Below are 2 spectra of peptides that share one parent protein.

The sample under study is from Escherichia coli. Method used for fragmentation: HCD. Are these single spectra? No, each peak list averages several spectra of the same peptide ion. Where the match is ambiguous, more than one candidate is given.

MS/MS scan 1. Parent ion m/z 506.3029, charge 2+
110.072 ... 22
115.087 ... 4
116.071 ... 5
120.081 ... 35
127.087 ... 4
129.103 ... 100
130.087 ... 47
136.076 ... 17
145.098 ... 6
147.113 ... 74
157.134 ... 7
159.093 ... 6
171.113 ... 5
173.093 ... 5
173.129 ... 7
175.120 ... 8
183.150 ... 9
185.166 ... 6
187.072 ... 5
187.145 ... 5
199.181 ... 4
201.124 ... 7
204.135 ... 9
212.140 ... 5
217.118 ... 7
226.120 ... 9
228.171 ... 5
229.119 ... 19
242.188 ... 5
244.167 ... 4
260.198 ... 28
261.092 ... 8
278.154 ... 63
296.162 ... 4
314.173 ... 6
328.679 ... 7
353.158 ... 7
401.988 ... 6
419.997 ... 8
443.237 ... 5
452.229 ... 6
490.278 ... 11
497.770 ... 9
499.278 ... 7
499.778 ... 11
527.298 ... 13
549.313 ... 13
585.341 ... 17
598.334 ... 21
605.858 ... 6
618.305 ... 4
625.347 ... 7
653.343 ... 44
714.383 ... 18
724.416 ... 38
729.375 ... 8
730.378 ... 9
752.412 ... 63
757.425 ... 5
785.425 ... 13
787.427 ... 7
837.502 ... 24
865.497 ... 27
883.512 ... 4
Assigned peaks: y1 = 147.11; y2 = 260.20; b4 = 490.28; b5 = 653.34; b6 = 752.41; b7 = 865.50; y1-H2O = 129.10; y1-NH3 = 130.09; y2-H2O = 242.19; a5 = 625.35; a6 = 724.42; a7 = 837.50; imm Y = 136.08
Suggested sequence: RLYGYVLK (high)

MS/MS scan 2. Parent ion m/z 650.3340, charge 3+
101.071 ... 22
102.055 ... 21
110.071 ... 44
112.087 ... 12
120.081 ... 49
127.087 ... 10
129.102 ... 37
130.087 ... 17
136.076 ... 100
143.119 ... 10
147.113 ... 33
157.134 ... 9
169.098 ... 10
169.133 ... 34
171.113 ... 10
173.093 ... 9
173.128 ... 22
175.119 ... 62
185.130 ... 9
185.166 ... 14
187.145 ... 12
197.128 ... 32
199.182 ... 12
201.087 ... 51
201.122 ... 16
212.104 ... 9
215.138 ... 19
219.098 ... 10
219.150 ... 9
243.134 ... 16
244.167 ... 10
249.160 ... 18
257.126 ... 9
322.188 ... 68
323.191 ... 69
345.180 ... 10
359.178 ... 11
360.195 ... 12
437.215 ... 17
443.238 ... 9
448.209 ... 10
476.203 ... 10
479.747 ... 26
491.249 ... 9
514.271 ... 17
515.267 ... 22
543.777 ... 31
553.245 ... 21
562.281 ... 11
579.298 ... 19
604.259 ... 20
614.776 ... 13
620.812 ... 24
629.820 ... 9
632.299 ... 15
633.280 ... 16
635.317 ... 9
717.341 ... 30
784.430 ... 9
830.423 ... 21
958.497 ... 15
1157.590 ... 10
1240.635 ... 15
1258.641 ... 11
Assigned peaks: y2 = 219.10; b4 = 476.20; b6 = 604.26; b7 = 717.34; b7^2+ = 359.18; b8 = 830.42; b9 = 958.50; b9^2+ = 479.75; b10^2+ = 515.27; b11^2+ = 543.78; b12 = 1157.59; b12^2+ = 579.30; b13 = 1258.64; b13^2+ = 629.82; y2-H2O = 201.09; b13-H2O = 1240.64; b13-H2O^2+ = 620.81; a4 = 448.21; internal-QAG = 257.13; internal-PVY = 360.20; imm Q = 101.07; imm E = 102.06; imm H = 110.07; imm Y = 136.08
Suggested sequence: SNHHGALIQAGATPVYLEA (high)

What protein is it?
Constitutive ornithine decarboxylase (speC, P21169).

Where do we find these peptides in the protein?
SNHHGALIQAGATPVYLEA (218-236), RLYGYVLK (704-711).

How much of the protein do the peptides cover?
That is 27 of 711 residues, so 4%.